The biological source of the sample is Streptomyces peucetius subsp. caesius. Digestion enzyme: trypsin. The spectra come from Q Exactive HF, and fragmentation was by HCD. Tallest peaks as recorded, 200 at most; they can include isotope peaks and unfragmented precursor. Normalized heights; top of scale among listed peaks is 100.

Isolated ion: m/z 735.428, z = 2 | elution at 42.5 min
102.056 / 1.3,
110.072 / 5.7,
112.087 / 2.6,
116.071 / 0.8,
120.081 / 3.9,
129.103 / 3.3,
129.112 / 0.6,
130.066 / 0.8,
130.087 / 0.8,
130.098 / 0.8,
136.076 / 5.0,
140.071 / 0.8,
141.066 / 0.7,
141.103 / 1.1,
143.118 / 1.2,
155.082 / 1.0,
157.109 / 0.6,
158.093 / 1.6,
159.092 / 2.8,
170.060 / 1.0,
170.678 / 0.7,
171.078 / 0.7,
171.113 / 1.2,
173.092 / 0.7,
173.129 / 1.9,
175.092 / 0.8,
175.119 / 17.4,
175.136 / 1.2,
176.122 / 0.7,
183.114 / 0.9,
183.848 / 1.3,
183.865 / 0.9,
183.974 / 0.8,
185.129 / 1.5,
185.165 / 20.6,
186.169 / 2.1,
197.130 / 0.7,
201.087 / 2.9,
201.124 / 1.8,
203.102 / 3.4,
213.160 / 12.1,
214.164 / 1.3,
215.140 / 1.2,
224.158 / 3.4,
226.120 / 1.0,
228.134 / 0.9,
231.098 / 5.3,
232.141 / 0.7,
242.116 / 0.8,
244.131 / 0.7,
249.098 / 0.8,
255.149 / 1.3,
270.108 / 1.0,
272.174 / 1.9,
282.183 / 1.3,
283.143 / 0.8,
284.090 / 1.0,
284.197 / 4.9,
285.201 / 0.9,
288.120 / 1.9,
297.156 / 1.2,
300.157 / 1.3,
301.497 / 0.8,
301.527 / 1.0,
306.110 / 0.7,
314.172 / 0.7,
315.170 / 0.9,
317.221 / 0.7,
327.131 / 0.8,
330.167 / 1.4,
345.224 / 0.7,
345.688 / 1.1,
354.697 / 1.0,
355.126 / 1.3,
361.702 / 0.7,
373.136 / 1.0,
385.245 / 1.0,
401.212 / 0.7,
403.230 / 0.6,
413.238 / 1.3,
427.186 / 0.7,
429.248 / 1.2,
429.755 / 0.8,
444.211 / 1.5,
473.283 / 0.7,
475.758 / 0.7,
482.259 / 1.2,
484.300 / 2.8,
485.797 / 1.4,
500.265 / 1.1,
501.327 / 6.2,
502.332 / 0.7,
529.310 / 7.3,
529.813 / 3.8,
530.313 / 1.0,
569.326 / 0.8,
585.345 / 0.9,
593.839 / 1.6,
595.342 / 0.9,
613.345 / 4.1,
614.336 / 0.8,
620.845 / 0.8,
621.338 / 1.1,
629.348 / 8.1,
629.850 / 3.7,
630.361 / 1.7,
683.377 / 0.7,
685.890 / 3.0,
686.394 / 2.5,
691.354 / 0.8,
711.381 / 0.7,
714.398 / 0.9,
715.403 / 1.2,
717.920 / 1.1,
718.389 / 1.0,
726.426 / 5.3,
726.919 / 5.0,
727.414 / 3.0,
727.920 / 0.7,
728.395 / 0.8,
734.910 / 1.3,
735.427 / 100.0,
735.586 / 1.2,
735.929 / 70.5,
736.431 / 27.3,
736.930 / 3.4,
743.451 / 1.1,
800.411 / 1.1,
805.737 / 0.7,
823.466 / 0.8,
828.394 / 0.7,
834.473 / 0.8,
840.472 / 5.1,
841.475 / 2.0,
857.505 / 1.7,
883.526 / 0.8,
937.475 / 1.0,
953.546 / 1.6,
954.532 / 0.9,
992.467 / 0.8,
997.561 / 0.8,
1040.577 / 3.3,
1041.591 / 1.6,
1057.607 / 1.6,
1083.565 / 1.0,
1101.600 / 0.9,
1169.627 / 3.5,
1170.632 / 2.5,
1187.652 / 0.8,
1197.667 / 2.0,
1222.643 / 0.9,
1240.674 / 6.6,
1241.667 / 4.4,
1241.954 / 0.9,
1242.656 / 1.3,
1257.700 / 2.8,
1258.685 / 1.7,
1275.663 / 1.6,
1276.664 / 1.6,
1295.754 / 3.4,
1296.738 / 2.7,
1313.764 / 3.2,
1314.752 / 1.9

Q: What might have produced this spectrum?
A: VIAESLNIEGLRR
Confidence: secure, 99%

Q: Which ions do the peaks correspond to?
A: 102.056: imm. E, 112.087: imm. R-NH3, 129.112: imm. R, 143.118: int. GL-CO, 157.109: y1-H2O, 158.093: y1-NH3, 171.113: int. GL, 173.092: int. AE-CO, 173.129: int. SL-CO, 175.119: y1, 176.122: y1 iso1, 183.114: int. SL-H2O, 185.129: int. IA, 185.165: a2, 186.169: a2 iso1, 201.087: int. AE, 201.124: int. SL, 213.160: b2, 214.164: b2 iso1, 228.134: int. LN, 270.108: int. AES-H2O, 284.197: b3, 285.201: b3 iso1, 288.120: int. AES, 300.157: int. IEG, 314.172: int. IAE, 330.167: int. ESL, 385.245: a4, 413.238: b4, 429.248: y7++, 444.211: int. ESLN, 482.259: b5-H2O, 484.300: y4-NH3, 485.797: y8++, 500.265: b5, 501.327: y4, 502.332: y4 iso1, 529.310: y9++, 529.813: y9++ iso1, 530.313: y9++ iso2, 593.839: y10++, 595.342: b6-H2O, 613.345: b6, 620.845: y11-NH3++, 629.348: y11++, 629.850: y11++ iso1, 630.361: y5, 685.890: y12++, 686.394: y12++ iso1, 726.426: p-H2O++, 735.427: p++, 735.929: p++ iso1, 736.431: p++ iso2, 736.930: p++ iso3, 743.451: y6, 823.466: b8-NH3, 840.472: b8, 841.475: b8 iso1, 857.505: y7, 953.546: y8-NH3, 1040.577: y9-NH3, 1057.607: y9, 1169.627: y10-NH3, 1170.632: y10-NH3 iso1, 1240.674: y11-NH3, 1241.667: y11-NH3 iso1, 1257.700: y11, 1295.754: b12